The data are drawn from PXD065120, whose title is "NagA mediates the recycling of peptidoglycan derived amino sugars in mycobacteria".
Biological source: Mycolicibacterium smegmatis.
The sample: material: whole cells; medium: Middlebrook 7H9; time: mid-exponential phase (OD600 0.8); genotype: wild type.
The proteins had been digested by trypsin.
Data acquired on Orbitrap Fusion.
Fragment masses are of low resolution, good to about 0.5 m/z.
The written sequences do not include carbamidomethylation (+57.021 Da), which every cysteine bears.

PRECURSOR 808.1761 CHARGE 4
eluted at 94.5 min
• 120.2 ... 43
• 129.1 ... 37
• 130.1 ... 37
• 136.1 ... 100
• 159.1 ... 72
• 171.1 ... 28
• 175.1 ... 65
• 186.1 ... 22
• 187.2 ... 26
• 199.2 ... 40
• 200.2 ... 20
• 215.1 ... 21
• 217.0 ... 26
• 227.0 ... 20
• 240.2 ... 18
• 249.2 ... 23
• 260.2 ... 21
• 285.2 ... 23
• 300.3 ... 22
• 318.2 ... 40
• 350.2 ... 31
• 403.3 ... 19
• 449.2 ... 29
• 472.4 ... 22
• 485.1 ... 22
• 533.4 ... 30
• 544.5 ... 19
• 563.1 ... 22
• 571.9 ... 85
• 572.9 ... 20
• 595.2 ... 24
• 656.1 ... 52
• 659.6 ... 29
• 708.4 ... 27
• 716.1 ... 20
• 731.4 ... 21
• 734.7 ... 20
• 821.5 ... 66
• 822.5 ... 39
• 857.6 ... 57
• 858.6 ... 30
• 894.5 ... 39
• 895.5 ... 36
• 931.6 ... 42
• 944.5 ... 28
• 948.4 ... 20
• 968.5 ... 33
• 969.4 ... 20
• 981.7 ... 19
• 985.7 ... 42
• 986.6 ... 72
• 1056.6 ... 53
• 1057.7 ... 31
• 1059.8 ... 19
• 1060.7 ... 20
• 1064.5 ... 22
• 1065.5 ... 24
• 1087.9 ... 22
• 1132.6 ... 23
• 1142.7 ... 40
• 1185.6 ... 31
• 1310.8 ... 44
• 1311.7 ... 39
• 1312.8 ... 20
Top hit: IVHVMQWPPGSATWSEIPAPTTLADQLKR [90%]
Modifications: none
Chemical formula: C147H229N39O41S
Calculated monoisotopic mass: 3228.6754 Da
Intensity explained: 28%
Cleavages seen: 9 of 28
Observed mass: 3228.675 Da
Residues the ladder does not order: I1-H3, M5-Q6, P8-I17, P18-A19, P20-T21, T22-D25, Q26-K28
Fragment assignments:
y10^2+	571.9
imm(W)	159.1
y1	175.1
y12^2+	656.1
y12	1310.8
y10	1142.7
y12 isotope	1311.7
b7	894.5
b3	350.2
b4	449.2
y8	944.5
b6	708.4
y2-H2O	285.2
y4	544.5